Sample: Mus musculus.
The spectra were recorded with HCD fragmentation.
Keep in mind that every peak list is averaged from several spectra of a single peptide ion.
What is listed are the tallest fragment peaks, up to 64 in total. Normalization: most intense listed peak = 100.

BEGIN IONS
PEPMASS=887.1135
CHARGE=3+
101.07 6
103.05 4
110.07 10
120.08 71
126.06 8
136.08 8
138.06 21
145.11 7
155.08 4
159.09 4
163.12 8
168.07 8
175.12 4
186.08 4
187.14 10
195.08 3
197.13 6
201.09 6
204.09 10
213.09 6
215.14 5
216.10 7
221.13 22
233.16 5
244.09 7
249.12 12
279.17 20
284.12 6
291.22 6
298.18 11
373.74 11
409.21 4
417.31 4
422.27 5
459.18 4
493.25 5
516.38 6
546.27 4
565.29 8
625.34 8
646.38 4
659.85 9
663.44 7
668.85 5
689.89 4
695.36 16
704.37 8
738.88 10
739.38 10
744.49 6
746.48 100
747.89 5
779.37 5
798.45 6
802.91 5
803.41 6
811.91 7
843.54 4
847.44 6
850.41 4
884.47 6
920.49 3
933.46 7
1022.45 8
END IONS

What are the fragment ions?
101.07 imm Q, 120.08 imm F, 145.11 cleaved tag, 187.14 internal-TL-CO, 197.13 internal-TL-H2O, 201.09 internal-AE, 215.14 internal-TL, 216.10 internal-SQ, 221.13 internal-TF-CO, 244.09 internal-AGD, 249.12 internal-TF, 279.17 y2, 373.74 b4-H3PO4(2+), 417.31 b1, 422.27 b5-H3PO4(2+), 493.25 internal-PPPNS, 516.38 b2, 625.34 b8(2+), 659.85 b9-H2O(2+), 663.44 b3, 668.85 b9(2+), 695.36 b10-H2O(2+), 704.37 b10(2+), 738.88 b11-H2O(2+), 739.38 b11-H2O(2+) iso1, 746.48 b4-H3PO4, 747.89 b11(2+), 798.45 b13-H3PO4(2+), 802.91 b12-H2O(2+), 803.41 b12-NH3(2+), 811.91 b12(2+), 843.54 b5-H3PO4, 847.44 b13(2+), 884.47 b15-H3PO4(2+), 933.46 b15(2+)

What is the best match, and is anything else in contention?
[+144.1021]-K[+144.1021]VFT[+79.9663]PPPNSASQAGDAETLTFI [secure, 99%]

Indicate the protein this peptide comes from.
Intraflagellar transport protein 46 homolog (Ift46, Q9DB07), residues 280 to 301.

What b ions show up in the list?
b1, b2, b3, b8, b9, b10, b11, b12, b13 and b15.

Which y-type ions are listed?
y2.

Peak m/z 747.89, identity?
Peak at m/z 747.89, assigned b11(2+): the first 11 residues (KVFTPPPNSAS), charge 2+.